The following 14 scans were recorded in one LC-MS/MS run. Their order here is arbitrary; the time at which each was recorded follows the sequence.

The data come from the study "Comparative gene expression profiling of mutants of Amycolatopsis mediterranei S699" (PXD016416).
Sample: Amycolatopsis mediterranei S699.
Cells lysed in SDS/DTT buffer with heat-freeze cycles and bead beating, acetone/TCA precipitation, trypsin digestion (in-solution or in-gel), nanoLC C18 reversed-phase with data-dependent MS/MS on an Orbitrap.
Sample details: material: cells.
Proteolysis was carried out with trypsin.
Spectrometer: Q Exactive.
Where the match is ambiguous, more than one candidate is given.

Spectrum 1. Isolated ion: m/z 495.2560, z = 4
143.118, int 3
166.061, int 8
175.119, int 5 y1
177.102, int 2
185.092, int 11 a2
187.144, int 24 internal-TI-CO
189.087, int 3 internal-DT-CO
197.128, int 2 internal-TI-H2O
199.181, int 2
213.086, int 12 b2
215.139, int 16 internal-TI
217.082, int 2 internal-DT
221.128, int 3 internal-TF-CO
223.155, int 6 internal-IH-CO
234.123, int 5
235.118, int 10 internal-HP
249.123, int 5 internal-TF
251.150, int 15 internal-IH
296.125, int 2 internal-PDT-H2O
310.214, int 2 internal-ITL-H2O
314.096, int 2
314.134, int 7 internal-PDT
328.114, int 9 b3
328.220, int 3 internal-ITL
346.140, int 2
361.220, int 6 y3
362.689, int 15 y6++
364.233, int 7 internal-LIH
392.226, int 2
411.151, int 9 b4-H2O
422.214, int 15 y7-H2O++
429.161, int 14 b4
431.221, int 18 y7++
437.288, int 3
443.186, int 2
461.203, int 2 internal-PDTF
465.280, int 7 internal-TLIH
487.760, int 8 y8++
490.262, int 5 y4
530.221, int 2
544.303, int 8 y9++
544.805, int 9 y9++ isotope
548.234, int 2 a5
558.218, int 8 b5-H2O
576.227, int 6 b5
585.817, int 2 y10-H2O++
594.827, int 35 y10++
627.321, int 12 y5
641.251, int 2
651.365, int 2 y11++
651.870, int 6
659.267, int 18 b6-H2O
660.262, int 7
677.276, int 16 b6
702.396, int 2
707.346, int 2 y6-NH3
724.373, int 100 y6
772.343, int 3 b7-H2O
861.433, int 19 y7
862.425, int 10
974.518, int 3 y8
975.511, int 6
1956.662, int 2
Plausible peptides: {"DPDTFTITLIHPHEVSR": "confident"}
Retention time: 43.5 min

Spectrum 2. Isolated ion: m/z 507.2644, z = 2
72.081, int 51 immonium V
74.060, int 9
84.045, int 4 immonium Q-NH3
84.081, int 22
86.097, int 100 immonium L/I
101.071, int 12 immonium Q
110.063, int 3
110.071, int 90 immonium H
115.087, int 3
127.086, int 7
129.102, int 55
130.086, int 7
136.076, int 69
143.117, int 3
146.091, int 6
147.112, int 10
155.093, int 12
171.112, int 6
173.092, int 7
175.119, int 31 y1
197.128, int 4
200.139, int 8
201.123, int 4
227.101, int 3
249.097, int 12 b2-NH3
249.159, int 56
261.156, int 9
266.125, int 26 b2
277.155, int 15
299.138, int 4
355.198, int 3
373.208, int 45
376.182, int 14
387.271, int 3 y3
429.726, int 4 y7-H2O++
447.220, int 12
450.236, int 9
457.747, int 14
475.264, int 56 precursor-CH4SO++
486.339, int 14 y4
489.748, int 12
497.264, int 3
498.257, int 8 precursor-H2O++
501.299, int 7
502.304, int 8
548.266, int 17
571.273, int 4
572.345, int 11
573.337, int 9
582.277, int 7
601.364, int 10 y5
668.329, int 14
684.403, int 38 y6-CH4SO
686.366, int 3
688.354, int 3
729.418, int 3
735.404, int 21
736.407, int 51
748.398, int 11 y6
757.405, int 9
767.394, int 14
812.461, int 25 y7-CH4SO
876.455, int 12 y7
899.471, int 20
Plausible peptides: {"HQM[+15.9949]DVIVR": "confident"}
Retention time: 24.3 min

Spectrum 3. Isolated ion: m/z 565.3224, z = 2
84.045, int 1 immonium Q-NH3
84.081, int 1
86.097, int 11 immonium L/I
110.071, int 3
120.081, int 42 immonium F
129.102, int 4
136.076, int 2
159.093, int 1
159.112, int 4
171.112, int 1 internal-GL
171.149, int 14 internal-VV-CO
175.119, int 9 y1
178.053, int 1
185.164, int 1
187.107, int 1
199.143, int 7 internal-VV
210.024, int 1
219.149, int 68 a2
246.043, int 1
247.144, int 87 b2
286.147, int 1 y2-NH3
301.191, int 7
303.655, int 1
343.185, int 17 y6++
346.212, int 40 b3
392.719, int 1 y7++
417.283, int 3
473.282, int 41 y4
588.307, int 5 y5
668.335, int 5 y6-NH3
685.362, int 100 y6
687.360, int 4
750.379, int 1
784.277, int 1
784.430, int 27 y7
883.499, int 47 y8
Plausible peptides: {"FVVVPDGLQR": "confident"}
Retention time: 41.6 min

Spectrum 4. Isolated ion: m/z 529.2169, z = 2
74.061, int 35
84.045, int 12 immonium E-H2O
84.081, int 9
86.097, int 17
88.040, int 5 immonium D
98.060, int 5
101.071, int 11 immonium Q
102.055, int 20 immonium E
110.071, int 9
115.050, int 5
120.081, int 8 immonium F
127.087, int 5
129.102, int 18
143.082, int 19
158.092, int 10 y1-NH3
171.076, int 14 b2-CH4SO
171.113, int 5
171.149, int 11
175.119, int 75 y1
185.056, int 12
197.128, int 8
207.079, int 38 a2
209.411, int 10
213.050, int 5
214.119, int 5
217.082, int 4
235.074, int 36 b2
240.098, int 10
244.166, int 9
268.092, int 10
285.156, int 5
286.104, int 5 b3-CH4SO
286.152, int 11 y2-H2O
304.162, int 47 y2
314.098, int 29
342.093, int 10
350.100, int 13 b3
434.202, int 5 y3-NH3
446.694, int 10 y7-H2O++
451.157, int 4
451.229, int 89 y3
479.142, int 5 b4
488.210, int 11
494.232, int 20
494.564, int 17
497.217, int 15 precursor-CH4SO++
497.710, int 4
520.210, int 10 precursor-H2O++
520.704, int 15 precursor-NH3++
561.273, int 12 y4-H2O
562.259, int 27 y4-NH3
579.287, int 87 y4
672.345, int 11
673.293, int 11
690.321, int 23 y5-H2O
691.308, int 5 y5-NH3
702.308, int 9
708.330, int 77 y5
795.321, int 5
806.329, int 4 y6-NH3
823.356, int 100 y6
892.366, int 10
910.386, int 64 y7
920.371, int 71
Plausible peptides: {"M[+15.9949]SDEQFER": "confident"}
Retention time: 24.4 min

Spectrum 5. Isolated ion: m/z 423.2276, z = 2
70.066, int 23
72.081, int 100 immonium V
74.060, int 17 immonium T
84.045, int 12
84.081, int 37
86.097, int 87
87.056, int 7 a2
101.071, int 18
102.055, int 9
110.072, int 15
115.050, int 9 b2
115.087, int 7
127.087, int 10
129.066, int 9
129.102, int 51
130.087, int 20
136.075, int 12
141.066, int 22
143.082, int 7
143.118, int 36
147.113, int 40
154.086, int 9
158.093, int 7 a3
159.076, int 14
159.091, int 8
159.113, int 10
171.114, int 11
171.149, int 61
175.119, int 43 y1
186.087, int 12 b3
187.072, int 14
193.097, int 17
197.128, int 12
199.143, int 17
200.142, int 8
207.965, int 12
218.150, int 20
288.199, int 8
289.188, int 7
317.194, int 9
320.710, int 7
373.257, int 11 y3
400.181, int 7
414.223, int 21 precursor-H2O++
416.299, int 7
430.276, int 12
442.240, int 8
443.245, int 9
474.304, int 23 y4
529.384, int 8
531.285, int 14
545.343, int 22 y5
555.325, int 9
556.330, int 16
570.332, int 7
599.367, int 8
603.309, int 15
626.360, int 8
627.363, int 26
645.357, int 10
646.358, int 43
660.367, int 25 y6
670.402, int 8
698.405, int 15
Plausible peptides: {"GGADATVVR": "confident"}
Retention time: 23.2 min

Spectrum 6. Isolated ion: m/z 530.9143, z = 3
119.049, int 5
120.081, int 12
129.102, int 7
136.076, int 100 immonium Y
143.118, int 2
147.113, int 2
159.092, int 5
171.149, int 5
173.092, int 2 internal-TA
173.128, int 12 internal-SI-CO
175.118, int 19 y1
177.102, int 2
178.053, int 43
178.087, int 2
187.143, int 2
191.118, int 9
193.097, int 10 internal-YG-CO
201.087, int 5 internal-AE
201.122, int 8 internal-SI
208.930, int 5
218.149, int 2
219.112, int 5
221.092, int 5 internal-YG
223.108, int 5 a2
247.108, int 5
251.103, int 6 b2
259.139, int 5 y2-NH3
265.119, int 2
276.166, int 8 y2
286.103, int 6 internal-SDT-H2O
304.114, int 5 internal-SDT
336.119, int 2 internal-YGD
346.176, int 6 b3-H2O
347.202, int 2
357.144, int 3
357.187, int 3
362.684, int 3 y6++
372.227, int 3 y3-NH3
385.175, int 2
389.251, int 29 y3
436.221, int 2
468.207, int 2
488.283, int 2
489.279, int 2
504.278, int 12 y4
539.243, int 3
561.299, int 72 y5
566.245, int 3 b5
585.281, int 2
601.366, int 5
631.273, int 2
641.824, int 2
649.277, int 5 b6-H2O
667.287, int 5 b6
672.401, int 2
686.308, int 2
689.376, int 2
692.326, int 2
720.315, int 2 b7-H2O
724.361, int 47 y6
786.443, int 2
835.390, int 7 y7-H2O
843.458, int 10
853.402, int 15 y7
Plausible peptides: {"YSISDTAEYGDLTR": "confident"}
Retention time: 41.2 min

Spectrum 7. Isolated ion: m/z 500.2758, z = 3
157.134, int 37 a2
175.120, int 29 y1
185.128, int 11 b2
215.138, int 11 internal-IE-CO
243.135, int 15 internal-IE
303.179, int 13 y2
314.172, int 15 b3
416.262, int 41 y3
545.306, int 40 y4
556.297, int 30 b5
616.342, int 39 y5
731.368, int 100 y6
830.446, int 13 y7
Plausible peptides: {"AIELELVDAELQR": "confident"}
Retention time: 50.4 min

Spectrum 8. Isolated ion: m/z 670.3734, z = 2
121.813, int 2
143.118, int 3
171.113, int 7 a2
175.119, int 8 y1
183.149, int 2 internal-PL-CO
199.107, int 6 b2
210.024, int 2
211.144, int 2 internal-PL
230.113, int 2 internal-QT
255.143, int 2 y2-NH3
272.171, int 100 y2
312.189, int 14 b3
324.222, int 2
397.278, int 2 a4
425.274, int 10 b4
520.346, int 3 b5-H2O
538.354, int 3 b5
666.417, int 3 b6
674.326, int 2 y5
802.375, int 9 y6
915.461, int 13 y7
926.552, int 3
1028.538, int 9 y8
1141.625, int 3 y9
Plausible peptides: {"TPLLLQTWDPR": "confident"}
Retention time: 57.4 min

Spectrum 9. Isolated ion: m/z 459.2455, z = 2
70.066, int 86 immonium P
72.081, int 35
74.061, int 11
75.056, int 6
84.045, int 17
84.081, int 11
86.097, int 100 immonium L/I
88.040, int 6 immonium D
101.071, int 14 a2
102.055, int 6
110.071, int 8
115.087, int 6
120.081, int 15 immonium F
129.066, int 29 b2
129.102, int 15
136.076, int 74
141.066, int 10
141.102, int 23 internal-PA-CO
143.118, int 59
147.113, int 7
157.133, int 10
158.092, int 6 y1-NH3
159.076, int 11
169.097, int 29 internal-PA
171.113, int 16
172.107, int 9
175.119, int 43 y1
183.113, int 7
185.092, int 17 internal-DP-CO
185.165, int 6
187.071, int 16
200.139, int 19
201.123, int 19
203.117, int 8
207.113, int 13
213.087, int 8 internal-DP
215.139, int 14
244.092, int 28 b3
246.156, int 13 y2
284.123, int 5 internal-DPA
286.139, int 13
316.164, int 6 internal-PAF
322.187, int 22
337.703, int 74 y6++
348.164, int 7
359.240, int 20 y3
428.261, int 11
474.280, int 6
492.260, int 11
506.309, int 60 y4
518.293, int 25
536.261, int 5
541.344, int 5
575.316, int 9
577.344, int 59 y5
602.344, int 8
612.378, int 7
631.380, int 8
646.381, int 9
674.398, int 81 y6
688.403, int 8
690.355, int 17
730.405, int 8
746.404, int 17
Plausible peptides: {"AGDPAFLAR": "confident"}
Retention time: 33.7 min

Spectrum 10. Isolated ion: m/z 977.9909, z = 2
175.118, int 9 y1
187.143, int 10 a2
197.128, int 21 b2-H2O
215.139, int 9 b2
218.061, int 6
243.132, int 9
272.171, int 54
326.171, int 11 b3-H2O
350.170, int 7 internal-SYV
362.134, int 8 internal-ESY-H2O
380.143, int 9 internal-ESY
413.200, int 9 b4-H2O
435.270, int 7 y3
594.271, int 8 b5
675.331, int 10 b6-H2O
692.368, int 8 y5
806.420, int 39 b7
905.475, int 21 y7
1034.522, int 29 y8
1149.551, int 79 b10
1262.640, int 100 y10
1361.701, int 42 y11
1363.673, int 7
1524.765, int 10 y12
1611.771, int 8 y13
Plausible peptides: {"LTESYVLDEVNQEFLR": "confident"}
Retention time: 53.5 min

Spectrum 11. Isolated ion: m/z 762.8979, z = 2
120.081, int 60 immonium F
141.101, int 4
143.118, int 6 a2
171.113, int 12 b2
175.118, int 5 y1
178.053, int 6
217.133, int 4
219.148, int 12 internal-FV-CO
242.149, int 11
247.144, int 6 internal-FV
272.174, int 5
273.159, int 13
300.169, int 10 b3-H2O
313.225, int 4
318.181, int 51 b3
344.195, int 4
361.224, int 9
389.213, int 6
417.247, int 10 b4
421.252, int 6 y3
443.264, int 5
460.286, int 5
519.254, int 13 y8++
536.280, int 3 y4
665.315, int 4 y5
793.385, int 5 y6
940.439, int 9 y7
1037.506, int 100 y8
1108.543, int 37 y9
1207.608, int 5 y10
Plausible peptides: {"GLFVAPFQEDVFR": "confident"}
Retention time: 54.1 min

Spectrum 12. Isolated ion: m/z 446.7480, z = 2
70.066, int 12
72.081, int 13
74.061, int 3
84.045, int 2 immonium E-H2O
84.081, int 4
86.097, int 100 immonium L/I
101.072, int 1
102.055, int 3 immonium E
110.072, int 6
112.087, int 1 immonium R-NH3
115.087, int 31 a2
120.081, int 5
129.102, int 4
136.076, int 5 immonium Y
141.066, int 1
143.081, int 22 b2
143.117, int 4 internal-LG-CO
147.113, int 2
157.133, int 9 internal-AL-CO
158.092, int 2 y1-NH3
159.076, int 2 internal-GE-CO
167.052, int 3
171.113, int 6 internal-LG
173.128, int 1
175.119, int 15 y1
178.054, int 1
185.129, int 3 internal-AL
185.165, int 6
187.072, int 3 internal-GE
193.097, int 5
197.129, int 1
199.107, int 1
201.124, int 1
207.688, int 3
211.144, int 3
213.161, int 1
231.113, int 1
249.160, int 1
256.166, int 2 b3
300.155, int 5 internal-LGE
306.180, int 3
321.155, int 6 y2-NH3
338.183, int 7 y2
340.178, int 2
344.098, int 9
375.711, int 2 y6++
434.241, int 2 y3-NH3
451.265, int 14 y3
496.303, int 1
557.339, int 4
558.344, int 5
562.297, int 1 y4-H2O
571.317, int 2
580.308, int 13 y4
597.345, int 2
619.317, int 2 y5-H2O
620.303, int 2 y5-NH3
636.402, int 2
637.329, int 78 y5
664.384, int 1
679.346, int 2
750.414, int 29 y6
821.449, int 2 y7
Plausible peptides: {"AALGEIYR": "confident"}
Retention time: 34.0 min

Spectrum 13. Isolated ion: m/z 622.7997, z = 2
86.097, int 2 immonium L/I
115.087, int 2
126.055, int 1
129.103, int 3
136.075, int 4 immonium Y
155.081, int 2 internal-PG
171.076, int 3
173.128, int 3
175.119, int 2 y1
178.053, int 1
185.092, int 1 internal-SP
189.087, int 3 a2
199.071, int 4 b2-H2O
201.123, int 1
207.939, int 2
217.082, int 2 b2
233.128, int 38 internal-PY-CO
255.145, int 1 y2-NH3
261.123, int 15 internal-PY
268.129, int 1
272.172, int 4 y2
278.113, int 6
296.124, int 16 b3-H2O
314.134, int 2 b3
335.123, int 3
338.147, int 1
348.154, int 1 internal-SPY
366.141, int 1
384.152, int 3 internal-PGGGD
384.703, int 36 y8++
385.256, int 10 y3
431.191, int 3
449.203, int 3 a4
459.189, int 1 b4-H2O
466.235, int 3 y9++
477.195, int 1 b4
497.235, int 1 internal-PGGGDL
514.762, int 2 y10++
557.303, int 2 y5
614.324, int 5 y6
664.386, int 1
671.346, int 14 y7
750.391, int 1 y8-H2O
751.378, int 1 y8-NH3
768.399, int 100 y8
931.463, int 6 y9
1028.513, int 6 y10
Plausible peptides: {"ESPYPGGGDLPR": "confident"}
Retention time: 33.9 min

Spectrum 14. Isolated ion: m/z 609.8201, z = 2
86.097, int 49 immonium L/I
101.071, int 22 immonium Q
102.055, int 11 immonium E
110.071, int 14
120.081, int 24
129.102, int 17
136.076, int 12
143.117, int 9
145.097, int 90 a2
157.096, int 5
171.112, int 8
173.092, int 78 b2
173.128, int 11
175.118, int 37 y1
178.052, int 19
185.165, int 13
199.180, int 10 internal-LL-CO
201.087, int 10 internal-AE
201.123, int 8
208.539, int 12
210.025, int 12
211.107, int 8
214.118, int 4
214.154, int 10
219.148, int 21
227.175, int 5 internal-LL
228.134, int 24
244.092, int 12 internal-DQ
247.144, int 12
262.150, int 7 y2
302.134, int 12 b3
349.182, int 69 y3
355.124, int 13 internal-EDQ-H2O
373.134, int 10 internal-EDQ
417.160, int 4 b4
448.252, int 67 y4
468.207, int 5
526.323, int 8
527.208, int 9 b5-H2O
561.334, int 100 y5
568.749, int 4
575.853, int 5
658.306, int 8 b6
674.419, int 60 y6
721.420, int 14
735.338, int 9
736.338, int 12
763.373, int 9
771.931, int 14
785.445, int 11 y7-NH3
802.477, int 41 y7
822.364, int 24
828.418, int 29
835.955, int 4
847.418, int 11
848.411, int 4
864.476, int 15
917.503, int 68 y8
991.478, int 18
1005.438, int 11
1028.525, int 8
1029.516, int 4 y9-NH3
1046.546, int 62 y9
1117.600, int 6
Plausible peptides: {"TAEDQLLVSSR": "confident"}
Retention time: 34.1 min